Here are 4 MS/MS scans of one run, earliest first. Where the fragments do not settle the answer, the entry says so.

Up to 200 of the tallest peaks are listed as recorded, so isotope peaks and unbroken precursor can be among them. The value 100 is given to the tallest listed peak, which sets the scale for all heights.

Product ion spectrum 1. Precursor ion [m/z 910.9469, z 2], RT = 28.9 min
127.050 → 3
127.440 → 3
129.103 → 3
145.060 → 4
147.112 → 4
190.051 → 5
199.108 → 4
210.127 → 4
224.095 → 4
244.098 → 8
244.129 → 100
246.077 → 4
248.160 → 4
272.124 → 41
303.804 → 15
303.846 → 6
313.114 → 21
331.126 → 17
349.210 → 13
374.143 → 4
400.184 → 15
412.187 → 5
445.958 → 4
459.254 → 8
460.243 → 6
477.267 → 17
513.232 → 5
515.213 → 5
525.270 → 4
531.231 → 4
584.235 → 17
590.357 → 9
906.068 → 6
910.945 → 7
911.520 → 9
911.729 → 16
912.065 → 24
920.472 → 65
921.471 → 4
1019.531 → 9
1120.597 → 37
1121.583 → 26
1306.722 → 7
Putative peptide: [+57.0215]-DVQDSVTVSNEIQTTK
How sure: 70%
Precursor neutral mass: 1819.879 Da
Annotation:
ion	m/z
y1-H2O	129.103
a1	145.060
y1	147.112
a2	244.129
y2	248.160
b2	272.124
int(QDS-H2O)	313.114
int(QDS)	331.126
y3	349.210
b3	400.184
y4-H2O	459.254
y4-NH3	460.243
y4	477.267
b4	515.213
b5-H2O	584.235
y5	590.357
precursor²⁺	910.945
y8	920.472
y8 13C	921.471
y9	1019.531
y10	1120.597

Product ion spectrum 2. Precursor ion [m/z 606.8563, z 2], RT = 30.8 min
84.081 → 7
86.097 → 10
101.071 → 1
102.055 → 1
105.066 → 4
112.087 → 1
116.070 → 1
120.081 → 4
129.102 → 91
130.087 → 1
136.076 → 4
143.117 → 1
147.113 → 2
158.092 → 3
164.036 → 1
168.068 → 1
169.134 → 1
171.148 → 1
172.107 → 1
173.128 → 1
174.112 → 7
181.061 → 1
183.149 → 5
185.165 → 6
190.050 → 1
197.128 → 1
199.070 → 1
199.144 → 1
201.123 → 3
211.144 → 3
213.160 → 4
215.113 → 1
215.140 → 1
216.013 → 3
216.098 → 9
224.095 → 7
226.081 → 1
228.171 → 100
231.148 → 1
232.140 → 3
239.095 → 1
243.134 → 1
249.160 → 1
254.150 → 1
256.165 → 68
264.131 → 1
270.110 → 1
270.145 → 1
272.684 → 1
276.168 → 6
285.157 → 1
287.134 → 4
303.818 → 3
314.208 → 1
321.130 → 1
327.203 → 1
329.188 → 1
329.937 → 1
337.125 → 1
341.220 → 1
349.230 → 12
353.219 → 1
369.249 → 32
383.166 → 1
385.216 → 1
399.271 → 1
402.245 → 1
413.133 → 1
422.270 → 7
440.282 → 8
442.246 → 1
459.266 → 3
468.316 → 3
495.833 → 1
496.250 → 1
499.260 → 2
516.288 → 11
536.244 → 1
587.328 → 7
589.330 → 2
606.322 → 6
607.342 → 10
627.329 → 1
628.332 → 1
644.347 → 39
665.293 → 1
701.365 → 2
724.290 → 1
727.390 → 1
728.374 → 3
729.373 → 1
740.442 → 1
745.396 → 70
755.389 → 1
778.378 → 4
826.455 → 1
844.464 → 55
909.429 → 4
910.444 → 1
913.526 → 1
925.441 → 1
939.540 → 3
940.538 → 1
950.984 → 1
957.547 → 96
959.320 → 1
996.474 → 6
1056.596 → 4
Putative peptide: [+57.0215]-VVLVTGAGGGLGR
How sure: 60%
Precursor neutral mass: 1211.698 Da
Annotation:
ion	m/z
Imm-L/I	86.097
Imm-R-NH3	112.087
a1	129.102
y1-NH3	158.092
int(VT-CO)	173.128
int(VL-CO)	185.165
int(VT)	201.123
int(VL)	213.160
y2-NH3	215.113
a2	228.171
y2	232.140
b2	256.165
int(GGGL)	285.157
int(TGAG)	287.134
int(LVT)	314.208
b3	369.249
y4-NH3	385.216
y4	402.245
y5	459.266
b4	468.316
y6-NH3	499.260
y6	516.288
y7	587.328
y8	644.347
y9-H2O	727.390
y9-NH3	728.374
y9-NH3 13C	729.373
y9	745.396
y10-H2O	826.455
y10	844.464
y11-H2O	939.540
y11-H2O 13C	940.538
y11	957.547

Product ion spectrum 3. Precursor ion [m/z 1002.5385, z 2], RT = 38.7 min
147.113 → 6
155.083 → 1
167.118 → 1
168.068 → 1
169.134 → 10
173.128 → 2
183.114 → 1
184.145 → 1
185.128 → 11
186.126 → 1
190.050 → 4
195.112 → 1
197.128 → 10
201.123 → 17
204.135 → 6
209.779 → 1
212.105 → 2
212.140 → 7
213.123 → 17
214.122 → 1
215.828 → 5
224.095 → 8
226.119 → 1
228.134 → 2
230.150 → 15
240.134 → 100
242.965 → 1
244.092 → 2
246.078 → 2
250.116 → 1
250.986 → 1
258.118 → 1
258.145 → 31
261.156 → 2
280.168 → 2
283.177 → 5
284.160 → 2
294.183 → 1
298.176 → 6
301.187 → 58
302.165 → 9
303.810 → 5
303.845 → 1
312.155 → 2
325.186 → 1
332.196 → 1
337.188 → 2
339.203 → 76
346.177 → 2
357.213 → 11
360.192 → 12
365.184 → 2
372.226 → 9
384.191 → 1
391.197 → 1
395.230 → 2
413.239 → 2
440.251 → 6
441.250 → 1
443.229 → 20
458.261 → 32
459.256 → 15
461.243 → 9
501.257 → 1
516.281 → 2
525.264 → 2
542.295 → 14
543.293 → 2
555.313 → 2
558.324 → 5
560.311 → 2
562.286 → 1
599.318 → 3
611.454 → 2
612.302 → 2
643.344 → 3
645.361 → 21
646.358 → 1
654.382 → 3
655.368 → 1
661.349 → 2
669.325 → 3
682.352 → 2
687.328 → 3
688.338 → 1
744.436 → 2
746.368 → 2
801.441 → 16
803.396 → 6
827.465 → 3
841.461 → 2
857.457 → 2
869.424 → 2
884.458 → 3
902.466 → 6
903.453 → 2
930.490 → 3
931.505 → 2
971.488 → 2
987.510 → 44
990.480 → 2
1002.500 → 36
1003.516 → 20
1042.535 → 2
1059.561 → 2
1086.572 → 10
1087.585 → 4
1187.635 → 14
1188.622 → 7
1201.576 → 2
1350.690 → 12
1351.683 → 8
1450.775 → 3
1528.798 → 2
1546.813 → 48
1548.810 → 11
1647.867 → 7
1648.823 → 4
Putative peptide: [+57.0215]-VTVTPVYTVGEGVSVSAPGK
How sure: 75%
Precursor neutral mass: 2003.062 Da
Annotation:
ion	m/z
y1	147.113
int(PG)	155.083
int(PV-CO)	169.134
int(TV-CO)	173.128
int(TV-H2O)	183.114
int(PV)	197.128
int(TV)	201.123
y2	204.135
int(APG)	226.119
a2	230.150
b2-H2O	240.134
int(GEG)	244.092
b2	258.145
int(VTP-H2O)	280.168
y3-H2O	283.177
y3-NH3	284.160
int(VTP)	298.176
y3	301.187
b3-H2O	339.203
b3	357.213
int(PVY)	360.192
y4	372.226
b4-H2O	440.251
b4-H2O 13C	441.250
b4	458.261
y5	459.256
int(TPVY)	461.243
b5	555.313
y6	558.324
int(PVYTV)	560.311
y7	645.361
b6	654.382
y9	801.441
y10	930.490
y11	987.510
y12	1086.572
y13	1187.635
y14	1350.690
y14 13C	1351.683
y16-H2O	1528.798
y16	1546.813
y17	1647.867

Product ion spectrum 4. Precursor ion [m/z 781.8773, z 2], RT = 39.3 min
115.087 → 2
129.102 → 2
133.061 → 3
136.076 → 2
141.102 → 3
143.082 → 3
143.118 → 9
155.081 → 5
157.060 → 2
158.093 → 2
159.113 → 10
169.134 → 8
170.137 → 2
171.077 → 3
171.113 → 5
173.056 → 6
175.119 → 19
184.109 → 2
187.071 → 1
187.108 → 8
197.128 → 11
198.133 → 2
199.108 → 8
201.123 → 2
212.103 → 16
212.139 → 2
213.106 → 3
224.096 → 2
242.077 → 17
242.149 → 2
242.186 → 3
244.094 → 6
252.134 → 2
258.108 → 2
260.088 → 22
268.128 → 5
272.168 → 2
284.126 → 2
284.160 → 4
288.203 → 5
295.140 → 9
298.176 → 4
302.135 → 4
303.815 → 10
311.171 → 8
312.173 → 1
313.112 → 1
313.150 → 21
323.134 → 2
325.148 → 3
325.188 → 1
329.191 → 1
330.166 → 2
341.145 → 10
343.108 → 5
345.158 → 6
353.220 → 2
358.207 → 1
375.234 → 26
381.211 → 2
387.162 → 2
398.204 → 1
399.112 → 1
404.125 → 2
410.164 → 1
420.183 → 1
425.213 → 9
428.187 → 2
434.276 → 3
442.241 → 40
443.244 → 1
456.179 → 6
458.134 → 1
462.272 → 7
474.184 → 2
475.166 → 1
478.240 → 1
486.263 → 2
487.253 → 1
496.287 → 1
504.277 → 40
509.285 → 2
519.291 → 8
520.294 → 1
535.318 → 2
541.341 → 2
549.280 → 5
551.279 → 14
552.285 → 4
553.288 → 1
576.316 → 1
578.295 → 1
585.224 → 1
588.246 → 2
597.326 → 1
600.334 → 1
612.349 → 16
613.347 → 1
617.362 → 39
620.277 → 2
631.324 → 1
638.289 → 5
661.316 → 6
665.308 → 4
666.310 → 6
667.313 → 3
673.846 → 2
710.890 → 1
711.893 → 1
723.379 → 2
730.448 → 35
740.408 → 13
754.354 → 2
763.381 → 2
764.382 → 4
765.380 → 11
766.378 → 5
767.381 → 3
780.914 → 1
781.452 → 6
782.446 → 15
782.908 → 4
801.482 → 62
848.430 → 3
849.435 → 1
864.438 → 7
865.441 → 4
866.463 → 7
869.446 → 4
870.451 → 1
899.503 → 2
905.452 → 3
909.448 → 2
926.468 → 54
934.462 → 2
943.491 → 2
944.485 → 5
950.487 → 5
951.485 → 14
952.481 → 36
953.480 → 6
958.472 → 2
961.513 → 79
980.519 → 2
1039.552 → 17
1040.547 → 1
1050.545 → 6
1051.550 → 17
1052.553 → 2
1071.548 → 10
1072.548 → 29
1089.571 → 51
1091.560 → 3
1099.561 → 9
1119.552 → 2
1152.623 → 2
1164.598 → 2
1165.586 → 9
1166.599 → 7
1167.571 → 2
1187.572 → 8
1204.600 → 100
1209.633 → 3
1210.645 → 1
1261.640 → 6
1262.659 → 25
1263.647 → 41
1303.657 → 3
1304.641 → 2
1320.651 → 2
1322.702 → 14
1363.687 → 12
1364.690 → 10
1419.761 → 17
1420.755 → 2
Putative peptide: GDSVDQC[+57.0215]ALIQ[+0.9840]SIR
How sure: 99%
Precursor error: -0.4 ppm
Share of listed intensity explained: 43%
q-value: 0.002
Protein match: Collagen alpha-3(VI) chain (Col6a3, E9PWQ3)
Organism: Mus musculus
Precursor neutral mass: 1561.740 Da
Order taken from the database: G1-D2
Annotation:
ion	m/z
y1-NH3	158.093
int(SV-CO)	159.113
b2	173.056
y1	175.119
int(SV)	187.108
int(SI)	201.123
b3-H2O	242.077
int(DQ)	244.094
b3	260.088
int(DSV-H2O)	284.126
y2	288.203
int(DSV)	302.135
int(IQ[+0.9840]S)	330.166
b4-H2O	341.145
int(C[+57.0215]AL)	345.158
y3-NH3	358.207
y3	375.234
int(DQC[+57.0215])	404.125
b5	474.184
y4-H2O	486.263
y4-NH3	487.253
y4	504.277
y5-NH3	600.334
y5	617.362
y6	730.448
y7	801.482
y8-NH3	944.485
y8	961.513
y9-NH3	1072.548
y9	1089.571
y10-NH3	1187.572
y10	1204.600
y11	1303.657

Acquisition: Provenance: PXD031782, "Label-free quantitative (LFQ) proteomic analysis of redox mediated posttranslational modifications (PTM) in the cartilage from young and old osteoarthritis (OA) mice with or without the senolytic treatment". The sample was taken from Mus musculus. The sample: strain: C57BL/6; material: knee joint cartilage; health: osteoarthritis (anterior cruciate ligament transection). enzyme=trypsin. Measurements were performed with Q Exactive HF as the instrument.